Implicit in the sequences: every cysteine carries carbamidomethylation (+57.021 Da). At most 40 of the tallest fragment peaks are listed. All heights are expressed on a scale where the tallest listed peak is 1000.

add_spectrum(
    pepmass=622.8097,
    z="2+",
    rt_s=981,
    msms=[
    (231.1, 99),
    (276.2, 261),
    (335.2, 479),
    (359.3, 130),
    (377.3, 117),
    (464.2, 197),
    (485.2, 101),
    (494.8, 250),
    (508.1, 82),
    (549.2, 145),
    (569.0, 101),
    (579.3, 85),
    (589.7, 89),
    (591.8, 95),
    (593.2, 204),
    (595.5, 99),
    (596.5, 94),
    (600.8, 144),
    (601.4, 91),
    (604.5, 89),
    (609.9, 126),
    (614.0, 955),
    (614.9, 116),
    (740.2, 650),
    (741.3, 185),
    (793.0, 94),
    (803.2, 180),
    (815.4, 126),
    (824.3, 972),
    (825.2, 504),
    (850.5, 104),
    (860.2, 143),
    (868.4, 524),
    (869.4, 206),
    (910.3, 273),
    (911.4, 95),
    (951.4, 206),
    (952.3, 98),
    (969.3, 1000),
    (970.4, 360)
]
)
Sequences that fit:
  FKTKFEECR | 99%
Formula: C55H85N15O16S; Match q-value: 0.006; Source protein: Ran-specific GTPase-activating protein (RANBP1, P43487); Organism: Homo sapiens; Observed mass: 1243.605 Da
Peak identities: 276.2 b2+, 335.2 y2+, 377.3 b3+, 464.2 y3+, 485.2 y7++, 549.2 y8++, 593.2 y4+, 614.0 p-H2O++, 740.2 y5+, 741.3 y5+ isotope, 868.4 y6+, 869.4 y6+ isotope, 910.3 b7+, 911.4 b7+ isotope, 951.4 y7-H2O+, 969.3 y7+, 970.4 y7+ isotope

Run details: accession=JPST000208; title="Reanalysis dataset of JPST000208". The sample was taken from Homo sapiens. Sample details: material: cultured cells; health: colorectal cancer; mixed cell lines: SW480 (non-metastatic) and SW620 (metastatic). Protease used: trypsin. Acquired on LTQ Orbitrap Velos. The fragment scans are low resolution (about ±0.5 m/z).